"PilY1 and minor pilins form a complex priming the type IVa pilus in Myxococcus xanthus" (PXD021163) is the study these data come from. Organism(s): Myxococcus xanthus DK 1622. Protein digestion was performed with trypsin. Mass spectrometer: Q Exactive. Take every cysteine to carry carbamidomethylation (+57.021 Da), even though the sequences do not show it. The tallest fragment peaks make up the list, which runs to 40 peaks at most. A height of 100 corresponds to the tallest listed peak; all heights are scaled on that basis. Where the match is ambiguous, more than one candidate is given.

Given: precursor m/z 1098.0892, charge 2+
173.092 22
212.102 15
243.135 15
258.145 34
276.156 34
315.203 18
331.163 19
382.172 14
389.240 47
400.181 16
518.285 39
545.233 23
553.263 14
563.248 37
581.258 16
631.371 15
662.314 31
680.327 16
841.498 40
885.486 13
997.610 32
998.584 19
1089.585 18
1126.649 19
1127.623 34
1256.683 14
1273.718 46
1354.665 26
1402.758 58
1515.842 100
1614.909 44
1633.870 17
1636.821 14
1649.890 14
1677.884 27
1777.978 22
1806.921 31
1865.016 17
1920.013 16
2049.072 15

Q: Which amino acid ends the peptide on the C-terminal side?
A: Residue: lysine (K).

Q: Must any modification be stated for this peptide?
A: No modification to report.

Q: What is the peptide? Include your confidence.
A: ATGTSYVLEFERPLIELEK (99%)

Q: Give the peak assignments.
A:
276.156: y2
389.240: y3
518.285: y4
631.371: y5
841.498: y7
997.610: y8
1126.649: y9
1273.718: y10
1402.758: y11
1515.842: y12
1614.909: y13
1777.978: y14
1865.016: y15
173.092: b2
331.163: b4
581.258: b6
680.327: b7
1354.665: b12
1677.884: b15
1806.921: b16
1920.013: b17
2049.072: b18
258.145: y2-H2O
1256.683: y10-NH3
212.102: b3-H2O
400.181: b5-H2O
563.248: b6-H2O
662.314: b7-H2O
553.263: a6
1649.890: a15
1089.585: prec-NH3 2+
243.135: int(LE)

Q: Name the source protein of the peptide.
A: Acetyl-coenzyme A carboxylase carboxyl transferase subunit alpha (accA, Q1D555), residues 2 to 20.

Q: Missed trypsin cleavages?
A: No missed sites.

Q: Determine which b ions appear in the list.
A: b2, b4, b6, b7, b12, b15, b16, b17 and b18.